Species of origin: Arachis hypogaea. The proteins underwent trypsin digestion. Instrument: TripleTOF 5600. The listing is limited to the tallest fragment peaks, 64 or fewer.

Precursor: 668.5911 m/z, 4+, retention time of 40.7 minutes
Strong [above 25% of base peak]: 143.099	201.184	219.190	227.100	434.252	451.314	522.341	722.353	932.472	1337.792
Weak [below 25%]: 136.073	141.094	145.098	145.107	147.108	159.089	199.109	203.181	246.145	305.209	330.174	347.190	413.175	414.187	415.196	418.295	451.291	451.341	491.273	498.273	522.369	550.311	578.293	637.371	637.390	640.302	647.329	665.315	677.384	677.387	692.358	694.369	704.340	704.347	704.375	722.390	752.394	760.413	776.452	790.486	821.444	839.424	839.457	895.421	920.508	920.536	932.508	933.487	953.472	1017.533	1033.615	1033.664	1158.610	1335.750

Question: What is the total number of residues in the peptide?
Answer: Number of residues: 19.

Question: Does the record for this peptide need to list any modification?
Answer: Yes; an iTRAQ 8-plex tag on the N-terminus and an iTRAQ 8-plex tag on K19.

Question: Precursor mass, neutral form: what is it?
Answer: Evaluating 4 × (m/z − 1.00728) gives 2670.335 Da.

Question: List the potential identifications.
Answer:
- [iTRAQ8plex]-EGSSGPLPEWLNFNSDDAK[iTRAQ8plex] - 0.99

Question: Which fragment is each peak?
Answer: y1 451.314, y3 637.390, y4 752.394, y5 839.457, y6 953.472, b1 434.252, b2 491.273, b3 578.293, b5 722.353, b7 932.508, b9 1158.610, y5-H2O 821.444, b4-H2O 647.329, b5-H2O 704.347, a3 550.311, internal-PEW 413.175, internal-PEWLN 640.302, imm(W) 159.089, tag ion 305.209

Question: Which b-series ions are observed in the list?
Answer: b1, b2, b3, b5, b7 and b9.

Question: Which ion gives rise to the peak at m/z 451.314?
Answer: Peak m/z 451.314 -> y1: the last residue (K), charge 1+.